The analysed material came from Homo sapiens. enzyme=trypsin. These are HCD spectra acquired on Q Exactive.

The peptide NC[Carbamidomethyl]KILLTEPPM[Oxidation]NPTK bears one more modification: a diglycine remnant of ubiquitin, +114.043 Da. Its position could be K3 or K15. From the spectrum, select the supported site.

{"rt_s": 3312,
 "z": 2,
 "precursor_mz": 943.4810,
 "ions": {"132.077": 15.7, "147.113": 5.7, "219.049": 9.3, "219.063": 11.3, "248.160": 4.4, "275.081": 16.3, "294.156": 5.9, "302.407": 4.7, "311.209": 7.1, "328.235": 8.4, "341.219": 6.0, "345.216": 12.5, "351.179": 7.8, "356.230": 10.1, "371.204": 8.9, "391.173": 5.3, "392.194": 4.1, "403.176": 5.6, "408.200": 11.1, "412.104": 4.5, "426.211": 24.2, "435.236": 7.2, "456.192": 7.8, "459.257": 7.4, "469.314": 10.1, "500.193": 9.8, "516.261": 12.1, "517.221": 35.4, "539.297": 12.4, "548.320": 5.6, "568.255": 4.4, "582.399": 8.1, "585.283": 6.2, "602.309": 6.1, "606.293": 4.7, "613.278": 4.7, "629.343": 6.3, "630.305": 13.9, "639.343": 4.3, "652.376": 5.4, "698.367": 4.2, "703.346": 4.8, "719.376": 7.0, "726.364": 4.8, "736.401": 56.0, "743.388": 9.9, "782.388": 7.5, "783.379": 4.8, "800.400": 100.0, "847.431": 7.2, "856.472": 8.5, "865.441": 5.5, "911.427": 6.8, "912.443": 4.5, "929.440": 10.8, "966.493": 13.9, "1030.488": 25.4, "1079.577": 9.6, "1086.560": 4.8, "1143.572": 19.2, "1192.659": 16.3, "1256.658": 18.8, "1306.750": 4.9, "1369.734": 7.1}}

The modification must be on K3, not on K15, to fit b(3)+ at 517.221, y(7)+ at 800.400 and y(9)+ at 1030.488. The site of modification is K3; the peptide is NC[Carbamidomethyl]K[GG]ILLTEPPM[Oxidation]NPTK.

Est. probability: 99%
Labelled peaks: 147.113 (y(1)+); 248.160 (y(2)+); 275.081 (b(2)+); 328.235 (int. K[GG]I-CO); 345.216 (y(3)+); 356.230 (int. K[GG]I); 392.194 (y(7)-NH3++); 403.176 (int. C[Carbamidomethyl]K[GG]); 456.192 (int. PPM[Oxidation]N); 459.257 (y(4)+); 469.314 (int. K[GG]IL); 500.193 (b(3)-NH3+); 516.261 (int. C[Carbamidomethyl]K[GG]I); 517.221 (b(3)+); 582.399 (int. K[GG]ILL); 602.309 (a(4)+); 606.293 (y(5)+); 613.278 (b(4)-NH3+); 629.343 (int. C[Carbamidomethyl]K[GG]IL); 630.305 (b(4)+); 639.343 (y(6)-CH4SO+); 703.346 (y(6)+); 726.364 (b(5)-NH3+); 736.401 (y(7)-CH4SO+); 743.388 (b(5)+); 782.388 (y(7)-H2O+); 783.379 (y(7)-NH3+); 800.400 (y(7)+); 856.472 (b(6)+); 865.441 (y(8)-CH4SO+); 911.427 (y(8)-H2O+); 929.440 (y(8)+); 966.493 (y(9)-CH4SO+); 1030.488 (y(9)+); 1079.577 (y(10)-CH4SO+); 1086.560 (b(8)+); 1143.572 (y(10)+); 1192.659 (y(11)-CH4SO+); 1256.658 (y(11)+); 1369.734 (y(12)+)